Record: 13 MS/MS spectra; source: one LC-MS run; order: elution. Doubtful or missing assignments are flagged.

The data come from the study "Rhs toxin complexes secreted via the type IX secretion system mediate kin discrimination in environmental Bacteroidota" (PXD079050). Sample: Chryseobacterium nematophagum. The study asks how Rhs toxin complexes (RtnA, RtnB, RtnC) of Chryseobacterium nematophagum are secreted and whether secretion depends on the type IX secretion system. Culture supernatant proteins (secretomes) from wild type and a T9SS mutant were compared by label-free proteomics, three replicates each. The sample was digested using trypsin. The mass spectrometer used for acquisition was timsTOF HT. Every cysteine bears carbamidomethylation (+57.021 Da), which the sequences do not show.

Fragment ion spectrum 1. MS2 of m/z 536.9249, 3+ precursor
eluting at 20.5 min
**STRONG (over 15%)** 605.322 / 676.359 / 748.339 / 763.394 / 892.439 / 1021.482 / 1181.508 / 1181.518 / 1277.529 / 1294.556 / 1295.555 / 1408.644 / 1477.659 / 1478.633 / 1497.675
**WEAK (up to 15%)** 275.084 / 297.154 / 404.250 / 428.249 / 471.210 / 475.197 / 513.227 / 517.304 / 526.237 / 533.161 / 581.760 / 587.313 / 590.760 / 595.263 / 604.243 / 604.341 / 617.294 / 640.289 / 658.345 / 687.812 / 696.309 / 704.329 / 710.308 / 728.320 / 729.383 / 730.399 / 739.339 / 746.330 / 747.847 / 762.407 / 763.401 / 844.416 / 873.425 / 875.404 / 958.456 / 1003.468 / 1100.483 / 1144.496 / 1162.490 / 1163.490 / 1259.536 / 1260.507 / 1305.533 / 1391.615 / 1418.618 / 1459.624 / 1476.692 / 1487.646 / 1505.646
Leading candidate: ISLNCEESASNKQ[Deamidated]K
Probability: 90%
Alternatives: none
Explained peaks: 404.250 (y3+); 605.322 (y5+); 676.359 (y6+); 763.394 (y7+); 892.439 (y8+); 1021.482 (y9+); 1181.508 (y10+); 1295.555 (y11+); 1408.644 (y12+); 748.339 (y13++); 428.249 (b4+); 587.313 (y5-H2O+); 658.345 (y6-H2O+); 875.404 (y8-NH3+); 1003.468 (y9-H2O+); 1163.490 (y10-H2O+); 1277.529 (y11-H2O+); 1391.615 (y12-NH3+); 696.309 (y12-NH3++); 1477.659 (y13-H2O+); 1478.633 (y13-NH3+); 739.339 (y13-H2O++); 475.197 (int(SLNC))

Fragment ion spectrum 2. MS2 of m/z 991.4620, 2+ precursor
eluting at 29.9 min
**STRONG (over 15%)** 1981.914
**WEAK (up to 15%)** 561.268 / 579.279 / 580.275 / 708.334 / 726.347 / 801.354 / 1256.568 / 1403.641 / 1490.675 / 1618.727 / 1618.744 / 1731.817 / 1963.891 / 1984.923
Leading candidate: SYIQSFPNQ[Deamidated]GHTMNASAK
Probability: 35%
Alternatives: SYIQSFPN[Deamidated]QGHTMNASAK (confidence 25%); SYIQSFPNQGHTMN[Deamidated]ASAK (confidence 25%)
Explained peaks for the leading candidate: 1256.568 (y12+); 1403.641 (y13+); 1490.675 (y14+); 1618.727 (y15+); 1731.817 (y16+); 579.279 (b5+); 726.347 (b6+); 801.354 (y15-NH3++); 561.268 (b5-H2O+); 708.334 (b6-H2O+); 1981.914 (parent+)

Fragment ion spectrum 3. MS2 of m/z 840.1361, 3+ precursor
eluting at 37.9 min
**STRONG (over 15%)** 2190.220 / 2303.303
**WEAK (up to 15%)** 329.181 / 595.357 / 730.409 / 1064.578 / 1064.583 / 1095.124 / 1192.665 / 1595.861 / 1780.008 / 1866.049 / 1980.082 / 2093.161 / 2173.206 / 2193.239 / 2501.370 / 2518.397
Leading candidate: TNIPINSATTLTVKPGLSN[Deamidated]PHTIK
Probability: 85%
Alternatives: none
Explained peaks: 595.357 (y5+); 1064.578 (y10+); 1192.665 (y11+); 1866.049 (y18+); 1980.082 (y19+); 2093.161 (y20+); 2190.220 (y21+); 2303.303 (y22+); 329.181 (b3+); 2173.206 (y21-NH3+); 2518.397 (parent+)

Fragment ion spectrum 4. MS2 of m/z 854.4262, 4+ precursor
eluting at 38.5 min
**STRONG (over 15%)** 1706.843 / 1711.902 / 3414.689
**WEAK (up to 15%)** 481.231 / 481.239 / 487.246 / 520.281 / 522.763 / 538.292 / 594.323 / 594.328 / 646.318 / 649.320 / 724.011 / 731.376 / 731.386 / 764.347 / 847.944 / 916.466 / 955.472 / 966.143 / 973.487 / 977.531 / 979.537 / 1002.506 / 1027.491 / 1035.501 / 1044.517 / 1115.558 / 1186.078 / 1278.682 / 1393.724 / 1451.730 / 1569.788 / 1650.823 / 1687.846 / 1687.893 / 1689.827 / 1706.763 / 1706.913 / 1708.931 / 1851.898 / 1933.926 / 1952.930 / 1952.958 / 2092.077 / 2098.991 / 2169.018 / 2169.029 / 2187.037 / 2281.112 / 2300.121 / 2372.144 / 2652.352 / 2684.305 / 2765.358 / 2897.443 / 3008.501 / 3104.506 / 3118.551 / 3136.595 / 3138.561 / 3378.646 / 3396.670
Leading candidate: YDKIEN[Deamidated]GVNTRPQATYTFSLAAGNAHIGNYK
Probability: 98%
Alternatives: none
Explained peaks: 481.239 (y4+); 594.323 (y5+); 731.386 (y6+); 916.466 (y8+); 973.487 (y9+); 487.246 (y9++); 1044.517 (y10+); 522.763 (y10++); 1115.558 (y11+); 3008.501 (y28+); 3136.595 (y29+); 520.281 (b4+); 649.320 (b5+); 764.347 (b6+); 646.318 (b11++); 1851.898 (b16+); 1952.930 (b17+); 2187.037 (b19+); 2300.121 (b20+); 1186.078 (b21++); 2684.305 (b25+); 1027.491 (y10-NH3+); 3118.551 (y29-H2O+); 1569.788 (b14-H2O+); 2169.029 (b19-H2O+); 3414.689 (parent+)

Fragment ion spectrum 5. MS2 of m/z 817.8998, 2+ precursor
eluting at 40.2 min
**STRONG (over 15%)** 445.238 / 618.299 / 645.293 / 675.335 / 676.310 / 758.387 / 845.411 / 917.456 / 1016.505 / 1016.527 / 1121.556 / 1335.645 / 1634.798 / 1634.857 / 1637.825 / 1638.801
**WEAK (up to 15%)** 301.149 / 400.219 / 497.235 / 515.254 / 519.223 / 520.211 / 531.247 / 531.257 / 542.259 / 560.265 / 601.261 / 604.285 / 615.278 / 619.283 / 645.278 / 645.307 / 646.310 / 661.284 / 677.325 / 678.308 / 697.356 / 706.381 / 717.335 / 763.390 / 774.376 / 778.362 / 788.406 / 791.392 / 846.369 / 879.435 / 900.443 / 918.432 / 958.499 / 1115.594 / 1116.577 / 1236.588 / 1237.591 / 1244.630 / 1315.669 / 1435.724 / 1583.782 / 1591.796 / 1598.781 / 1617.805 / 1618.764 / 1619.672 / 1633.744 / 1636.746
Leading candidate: MTSAQ[Deamidated]VVELGLNDEK
Probability: 85%
Alternatives: none
Explained peaks: 618.299 (y5+); 675.335 (y6+); 788.406 (y7+); 917.456 (y8+); 1016.527 (y9+); 1115.594 (y10+); 1315.669 (y12+); 520.211 (b5+); 619.283 (b6+); 1244.630 (b12+); 900.443 (y8-NH3+); 601.261 (b6-H2O+); 1634.798 (parent+)

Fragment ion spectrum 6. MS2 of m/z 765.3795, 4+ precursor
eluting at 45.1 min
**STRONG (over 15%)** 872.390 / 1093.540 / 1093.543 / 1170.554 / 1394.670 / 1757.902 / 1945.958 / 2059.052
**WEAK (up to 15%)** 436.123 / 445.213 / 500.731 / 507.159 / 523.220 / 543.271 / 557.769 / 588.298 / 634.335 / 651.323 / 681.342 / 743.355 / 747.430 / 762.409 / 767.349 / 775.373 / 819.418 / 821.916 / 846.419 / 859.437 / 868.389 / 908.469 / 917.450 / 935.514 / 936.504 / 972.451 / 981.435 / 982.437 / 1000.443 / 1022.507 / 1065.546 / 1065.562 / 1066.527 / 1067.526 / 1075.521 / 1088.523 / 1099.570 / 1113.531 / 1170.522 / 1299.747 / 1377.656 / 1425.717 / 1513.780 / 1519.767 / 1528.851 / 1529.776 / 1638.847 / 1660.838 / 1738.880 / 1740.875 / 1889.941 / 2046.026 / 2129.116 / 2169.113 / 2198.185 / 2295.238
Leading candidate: AVNHGTYQ[Deamidated]QIGMPFYDKTASTLSTELGK
Probability: 80%
Alternatives: AVN[Deamidated]HGTYQQIGMPFYDKTASTLSTELGK (confidence 5%)
Explained peaks for the leading candidate: 634.335 (y6+); 747.430 (y7+); 935.514 (y9+); 1513.780 (y14+); 1660.838 (y15+); 1757.902 (y16+); 1945.958 (y18+); 2059.052 (y19+); 743.355 (b7+); 872.390 (b8+); 1000.443 (b9+); 500.731 (b9++); 1113.531 (b10+); 1170.554 (b11+); 821.916 (y15-H2O++); 1740.875 (y16-NH3+); 2169.113 (y20-H2O+); 982.437 (b9-H2O+); 972.451 (a9+); 523.220 (int(PFYD))

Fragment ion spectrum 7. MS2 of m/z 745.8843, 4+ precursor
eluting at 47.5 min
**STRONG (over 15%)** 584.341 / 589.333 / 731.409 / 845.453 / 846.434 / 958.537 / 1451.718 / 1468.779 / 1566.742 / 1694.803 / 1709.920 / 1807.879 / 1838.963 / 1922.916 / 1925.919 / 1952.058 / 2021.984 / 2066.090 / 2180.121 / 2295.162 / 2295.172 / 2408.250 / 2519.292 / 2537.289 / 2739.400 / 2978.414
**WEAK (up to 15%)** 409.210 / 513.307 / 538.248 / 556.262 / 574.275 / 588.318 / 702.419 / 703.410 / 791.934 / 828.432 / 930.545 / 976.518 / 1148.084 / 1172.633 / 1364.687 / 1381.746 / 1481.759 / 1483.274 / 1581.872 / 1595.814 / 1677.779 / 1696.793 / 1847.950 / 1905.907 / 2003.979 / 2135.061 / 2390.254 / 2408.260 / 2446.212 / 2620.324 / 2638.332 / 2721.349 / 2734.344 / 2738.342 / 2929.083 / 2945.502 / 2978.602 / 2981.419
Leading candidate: KGDVLAFNIVN[Deamidated]IQDSSSNKDMITNNLK selected as M+1
Probability: 90%
Alternatives: none
Explained peaks: 589.333 (y5+); 702.419 (y6+); 1364.687 (y12+); 1451.718 (y13+); 1566.742 (y14+); 1694.803 (y15+); 1807.879 (y16+); 1922.916 (y17+); 2021.984 (y18+); 2135.061 (y19+); 513.307 (b5+); 584.341 (b6+); 731.409 (b7+); 845.453 (b8+); 958.537 (b9+); 1172.633 (b11+); 1677.779 (y15-NH3+); 2003.979 (y18-H2O+); 828.432 (b8-NH3+); 703.410 (a7+); 930.545 (a9+)

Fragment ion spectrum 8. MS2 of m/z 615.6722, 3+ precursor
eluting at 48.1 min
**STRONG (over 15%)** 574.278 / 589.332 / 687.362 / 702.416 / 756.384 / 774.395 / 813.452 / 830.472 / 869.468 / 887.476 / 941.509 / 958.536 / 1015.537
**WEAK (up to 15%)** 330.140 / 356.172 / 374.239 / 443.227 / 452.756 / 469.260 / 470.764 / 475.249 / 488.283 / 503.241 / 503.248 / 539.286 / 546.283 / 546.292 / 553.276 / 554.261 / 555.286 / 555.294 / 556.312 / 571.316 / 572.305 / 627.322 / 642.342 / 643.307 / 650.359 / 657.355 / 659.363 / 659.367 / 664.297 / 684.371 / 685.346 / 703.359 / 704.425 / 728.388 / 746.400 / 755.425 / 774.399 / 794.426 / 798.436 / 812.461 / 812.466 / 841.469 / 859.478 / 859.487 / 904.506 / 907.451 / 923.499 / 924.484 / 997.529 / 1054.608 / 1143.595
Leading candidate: no peptide assigned

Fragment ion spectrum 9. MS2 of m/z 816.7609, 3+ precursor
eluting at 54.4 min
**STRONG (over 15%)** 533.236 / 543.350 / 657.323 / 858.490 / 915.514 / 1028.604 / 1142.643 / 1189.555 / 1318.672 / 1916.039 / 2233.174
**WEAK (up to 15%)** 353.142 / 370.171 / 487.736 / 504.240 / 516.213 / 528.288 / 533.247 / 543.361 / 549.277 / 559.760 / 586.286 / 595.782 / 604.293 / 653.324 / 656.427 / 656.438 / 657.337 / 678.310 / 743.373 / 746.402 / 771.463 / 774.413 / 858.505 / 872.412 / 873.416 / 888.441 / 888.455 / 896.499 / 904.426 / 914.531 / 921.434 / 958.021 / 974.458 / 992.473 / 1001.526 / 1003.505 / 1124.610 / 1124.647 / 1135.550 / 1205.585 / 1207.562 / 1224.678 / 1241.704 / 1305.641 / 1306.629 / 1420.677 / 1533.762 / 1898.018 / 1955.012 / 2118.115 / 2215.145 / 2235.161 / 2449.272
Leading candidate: TNPGYPIEYTAVNIGSN[Deamidated]LPVTVK
Probability: 99%
Alternatives: none
Explained peaks: 543.350 (y5+); 656.438 (y6+); 771.463 (y7+); 858.490 (y8+); 915.514 (y9+); 1028.604 (y10+); 1142.643 (y11+); 1241.704 (y12+); 1916.039 (y18+); 2233.174 (y21+); 370.171 (b4+); 533.236 (b5+); 743.373 (b7+); 872.412 (b8+); 1207.562 (b11+); 1306.629 (b12+); 1420.677 (b13+); 1533.762 (b14+); 1224.678 (y12-NH3+); 1898.018 (y18-H2O+); 2118.115 (y20-H2O+); 2215.145 (y21-H2O+); 353.142 (b4-NH3+); 516.213 (b5-NH3+); 1189.555 (b11-H2O+); 657.323 (int(PGYPIE))

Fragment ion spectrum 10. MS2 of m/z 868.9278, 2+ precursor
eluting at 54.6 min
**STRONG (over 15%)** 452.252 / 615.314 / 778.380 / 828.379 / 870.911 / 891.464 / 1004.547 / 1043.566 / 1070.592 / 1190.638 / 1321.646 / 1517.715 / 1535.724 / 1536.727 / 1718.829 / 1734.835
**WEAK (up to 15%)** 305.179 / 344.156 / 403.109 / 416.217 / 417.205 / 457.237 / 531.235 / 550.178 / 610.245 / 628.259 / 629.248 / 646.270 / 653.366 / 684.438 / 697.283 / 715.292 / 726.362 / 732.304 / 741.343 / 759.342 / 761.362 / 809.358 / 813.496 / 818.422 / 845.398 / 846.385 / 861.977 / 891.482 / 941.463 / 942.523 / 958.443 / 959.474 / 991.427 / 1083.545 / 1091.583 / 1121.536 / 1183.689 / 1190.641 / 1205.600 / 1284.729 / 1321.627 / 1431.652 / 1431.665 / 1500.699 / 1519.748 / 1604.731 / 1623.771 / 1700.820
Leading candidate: LSSQDN[Deamidated]SILYYFTGK
Probability: 95%
Alternatives: none
Explained peaks: 305.179 (y3+); 452.252 (y4+); 615.314 (y5+); 778.380 (y6+); 891.464 (y7+); 1004.547 (y8+); 1091.583 (y9+); 1321.627 (y11+); 1536.727 (y13+); 1623.771 (y14+); 416.217 (b4+); 531.235 (b5+); 646.270 (b6+); 846.385 (b8+); 959.474 (b9+); 761.362 (y6-NH3+); 1431.665 (y12-H2O+); 628.259 (b6-H2O+); 629.248 (b6-NH3+); 715.292 (b7-H2O+); 828.379 (b8-H2O+); 941.463 (b9-H2O+)

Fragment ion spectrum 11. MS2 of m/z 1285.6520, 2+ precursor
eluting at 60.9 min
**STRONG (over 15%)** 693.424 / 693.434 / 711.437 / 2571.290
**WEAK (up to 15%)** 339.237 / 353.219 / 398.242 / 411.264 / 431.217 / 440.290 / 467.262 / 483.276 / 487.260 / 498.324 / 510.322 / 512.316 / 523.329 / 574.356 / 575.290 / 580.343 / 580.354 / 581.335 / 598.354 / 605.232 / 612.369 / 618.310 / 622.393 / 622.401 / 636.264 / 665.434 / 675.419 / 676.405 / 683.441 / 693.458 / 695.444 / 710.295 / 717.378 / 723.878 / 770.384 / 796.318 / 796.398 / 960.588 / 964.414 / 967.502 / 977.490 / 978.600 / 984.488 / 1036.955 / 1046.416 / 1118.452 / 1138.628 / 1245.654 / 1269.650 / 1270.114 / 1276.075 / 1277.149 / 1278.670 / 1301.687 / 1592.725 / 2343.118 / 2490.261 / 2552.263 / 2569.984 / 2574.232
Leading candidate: IINVASIPGLSFQLASYSSN[Deamidated]NSMR
Probability: 30%
Alternatives: IINVASIPGLSFQLASYSSNN[Deamidated]SMR (confidence 30%); IINVASIPGLSFQLASYSSNNSMR[Deamidated] (confidence 25%)
Explained peaks for the leading candidate: 796.318 (y7+); 1046.416 (y9+); 1592.725 (y14+); 440.290 (b4+); 598.354 (b6+); 711.437 (b7+); 978.600 (b10+); 605.232 (y5-NH3+); 580.343 (b6-H2O+); 581.335 (b6-NH3+); 693.434 (b7-H2O+); 960.588 (b10-H2O+); 683.441 (a7+); 1277.149 (parent-NH3++)

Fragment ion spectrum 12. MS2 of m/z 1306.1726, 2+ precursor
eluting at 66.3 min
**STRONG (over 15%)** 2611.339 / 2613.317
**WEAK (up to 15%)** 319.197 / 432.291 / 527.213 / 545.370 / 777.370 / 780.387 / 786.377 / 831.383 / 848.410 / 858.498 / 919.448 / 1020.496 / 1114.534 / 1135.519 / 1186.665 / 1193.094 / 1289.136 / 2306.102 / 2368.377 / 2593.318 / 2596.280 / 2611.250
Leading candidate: LIGENSYAATDSGFVNLQNALIATK selected as M+1
Probability: 40%
Alternatives: LIGENSYAATDSGFVN[Deamidated]LQNALIATK (confidence 40%)
Explained peaks for the leading candidate: 319.197 (y3+); 545.370 (y5+); 858.498 (y8+); 777.370 (b7+); 848.410 (b8+); 919.448 (b9+); 1020.496 (b10+); 1135.519 (b11+); 831.383 (b8-NH3+)

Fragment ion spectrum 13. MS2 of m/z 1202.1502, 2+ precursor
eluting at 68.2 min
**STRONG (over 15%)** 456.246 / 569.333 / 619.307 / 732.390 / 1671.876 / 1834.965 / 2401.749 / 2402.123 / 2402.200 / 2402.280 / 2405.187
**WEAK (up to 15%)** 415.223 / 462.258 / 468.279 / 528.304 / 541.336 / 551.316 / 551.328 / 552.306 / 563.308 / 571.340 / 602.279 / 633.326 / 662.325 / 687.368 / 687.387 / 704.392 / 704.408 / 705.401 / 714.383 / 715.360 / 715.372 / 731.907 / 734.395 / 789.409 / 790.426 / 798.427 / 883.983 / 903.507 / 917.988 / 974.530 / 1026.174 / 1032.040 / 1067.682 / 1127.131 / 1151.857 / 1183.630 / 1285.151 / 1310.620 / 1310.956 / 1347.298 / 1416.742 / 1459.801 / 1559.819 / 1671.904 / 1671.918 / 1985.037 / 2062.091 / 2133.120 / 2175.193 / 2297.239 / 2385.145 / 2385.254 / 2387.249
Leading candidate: EVINLYPN[Deamidated]PFVNVINITDISK
Probability: 80%
Alternatives: EVINLYPNPFVN[Deamidated]VINITDISK (confidence 15%)
Explained peaks for the leading candidate: 462.258 (y4+); 563.308 (y5+); 790.426 (y7+); 903.507 (y8+); 1671.904 (y15+); 1834.965 (y16+); 917.988 (y16++); 974.530 (y17++); 2062.091 (y18+); 2175.193 (y19+); 456.246 (b4+); 569.333 (b5+); 732.390 (b6+); 551.316 (b5-H2O+); 552.306 (b5-NH3+); 714.383 (b6-H2O+); 715.372 (b6-NH3+); 541.336 (a5+)